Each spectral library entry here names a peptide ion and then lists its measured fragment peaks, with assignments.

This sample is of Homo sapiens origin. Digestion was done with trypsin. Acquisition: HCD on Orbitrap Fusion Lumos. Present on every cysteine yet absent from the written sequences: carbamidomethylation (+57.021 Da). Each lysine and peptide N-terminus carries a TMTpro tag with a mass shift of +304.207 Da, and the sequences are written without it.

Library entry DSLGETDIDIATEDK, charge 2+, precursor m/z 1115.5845
120.081 3
136.076 7
178.405 100
178.412 90
178.416 7
182.081 3
203.102 4
216.098 3
230.170 10
231.097 7
233.180 4
293.113 6
305.214 6 tag ion
327.130 3
347.103 3
366.714 3
388.288 5
420.241 15 b1
446.729 4
451.320 23 y1
490.296 3
507.274 10 b2
566.347 12 y2
592.363 3 a3
619.338 14
620.358 7 b3
677.380 6 b4
695.390 7 y3
732.421 20
796.437 12 y4
806.420 8 b5
827.870 3
864.456 3
867.475 8 y5
868.479 10
892.452 12
929.121 3
963.489 9
980.557 12 y6
1022.496 16 b7
1078.515 32
1095.584 8 y7
1107.080 13
1135.581 5 b8
1136.584 5 b8 13C
1208.667 6 y8
1241.578 13
1250.606 19 b9
1251.610 20 b9 13C
1328.612 6
1363.687 7 b10
1364.693 9 b10 13C
1425.746 4
1434.725 5 b11
1435.730 8
1439.645 5
1457.652 6
1536.770 3 y11-NH3
1571.691 4
1611.806 6
1780.850 3
1811.930 6
1821.193 4
1886.516 4
P(correct): 0.99

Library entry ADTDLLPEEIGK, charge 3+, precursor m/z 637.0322
110.071 4
136.076 4
178.405 21
178.411 27
197.128 4
199.108 25 int. PE-CO
215.139 3
227.103 47 int. PE
230.170 8
232.177 2
259.093 5 int. EE
305.215 7 tag ion
323.199 3
328.150 4
338.135 2 int. PEE-H2O
345.176 2
356.145 56 int. PEE
371.725 2
376.252 5 b1
382.728 2
388.288 3
406.253 2
420.251 2
423.224 2
441.235 5
449.268 7
451.320 39 y1
469.229 9 int. LPEE
479.780 2 y6-H2O++
480.281 3 y6-H2O++ 13C
488.786 12 y6++
491.279 11 b2
507.339 2
508.342 100 y2
520.276 4
520.342 7
530.326 3
537.302 2
548.337 32
550.389 13
566.347 2
592.327 5 b3
621.426 32 y3
632.870 2
656.038 3
667.395 3
676.384 5
707.354 90 b4
713.452 4
732.458 4 y4-H2O
750.468 20 y4
764.447 5
792.442 8 a5
819.438 3
820.437 88 b5
861.501 4 y5-H2O
866.440 3
879.511 8 y5
904.495 9
905.525 10 a6
915.511 2 b6-H2O
933.521 65 b6
957.540 2
976.563 23 y6
P(correct): 0.99

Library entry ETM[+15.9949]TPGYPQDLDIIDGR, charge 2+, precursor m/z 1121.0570
149.445 5
149.455 5
149.470 7
149.479 8
149.484 7
149.489 9
149.494 10
149.499 8
149.504 12
149.509 8
149.513 17
149.518 18
149.523 26
149.529 35
149.533 26
149.538 70
149.544 93
149.549 50
149.554 28
149.559 37
149.564 22
149.569 20
149.574 14
149.579 9
149.584 12
149.589 8
149.594 12
149.599 7
149.603 7
149.608 7
149.618 6
149.628 7
178.401 9
178.406 51
178.418 7
230.170 6
232.140 50 y2
348.257 17
406.262 7 a1
434.257 20 b1
535.305 9 b2
569.257 8
573.335 27 y5
618.342 9 b3-CH4SO
682.340 7 b3
719.390 14 b4-CH4SO
783.388 10 b4
801.446 23 y7
1036.526 12 b7-CH4SO
1080.551 5
1089.053 11 prec-CH4SO++
1089.556 100
1100.526 10 b7
1112.547 6 prec-NH3++
1141.582 20 y10
1142.586 23 y10 13C
1458.718 21 y13
1459.722 40
1560.769 7
1605.772 5
1616.781 6
1617.790 10
1643.806 5
1744.851 10
P(correct): 0.99

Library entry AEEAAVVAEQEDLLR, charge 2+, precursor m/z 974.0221
175.119 27 y1
178.409 100
230.170 14
232.177 5
233.180 5
271.176 6 y2-NH3
279.134 4
288.203 24 y2
305.214 9 tag ion
348.257 7 a1
376.252 22 b1
401.287 49 y3
420.242 9
438.243 5
487.779 5
505.295 17 b2
507.274 6
516.315 13 y4
606.343 7 a3
634.338 23 b3
652.305 5
653.308 6
705.375 18 b4
768.335 4
773.416 20 y6
776.412 33 b5
875.481 36 b6
902.458 5 y7
906.432 9
941.480 5
941.982 69
965.015 12 prec-H2O++
976.527 5
977.532 5
1045.588 12 b8
1072.564 24 y9
1171.632 17 y10
1174.629 10 b9
1242.670 20 y11
1313.708 33 y12
1440.694 8
1442.750 27 y13
1463.720 9
1527.739 5
1546.758 14 b12
1571.792 30 y14
1595.759 6
1642.828 12 b13-NH3
1714.863 7
1717.870 11
1721.820 7
1722.818 10
1725.829 6
1727.835 9
1768.872 10
1771.881 4
1772.888 7
1774.887 8
1784.900 17
1785.897 63
1786.897 81
1789.906 47
1791.914 74
1818.895 4
P(correct): 0.99